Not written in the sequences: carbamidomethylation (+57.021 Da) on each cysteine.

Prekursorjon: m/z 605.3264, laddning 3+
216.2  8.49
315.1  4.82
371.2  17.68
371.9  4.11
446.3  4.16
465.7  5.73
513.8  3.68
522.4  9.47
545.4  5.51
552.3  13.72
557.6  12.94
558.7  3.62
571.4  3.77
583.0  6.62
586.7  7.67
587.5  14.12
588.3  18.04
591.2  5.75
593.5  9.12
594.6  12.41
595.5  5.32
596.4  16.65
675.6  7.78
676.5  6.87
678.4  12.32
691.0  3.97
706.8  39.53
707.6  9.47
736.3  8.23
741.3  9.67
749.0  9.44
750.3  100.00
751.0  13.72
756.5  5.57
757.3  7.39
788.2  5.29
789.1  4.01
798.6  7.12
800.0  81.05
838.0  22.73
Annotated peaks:
522.4: y11(2+)
678.4: y15(2+)
706.8: y16(2+) +G
750.3: y17(2+) +S
800.0: y18(2+) +V
216.2: b2 +TN
315.1: b3 +V
587.5: b7
588.3: b13(2+)
736.3: y8 or b17-H2O(2+)
Leading candidate: TNVSGGAIALGHPLGGSGSR[Label:13C(6)]
How sure: very strong
Runners-up: none close
Chemical formula: C69[13C]6H126N26O26
Bond coverage: 7 of 19
Neutral mass: 1812.957 Da

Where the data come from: Sampled organism(s): Mus musculus. Sample details: strain: TtT/GF; material: cultured cells; silac mix: vehicle (light) and TGFβ (heavy); fraction: fraction 24. The protease here was trypsin. Acquisition was done on LTQ Orbitrap. Expect fragment mass errors of up to 0.5 m/z.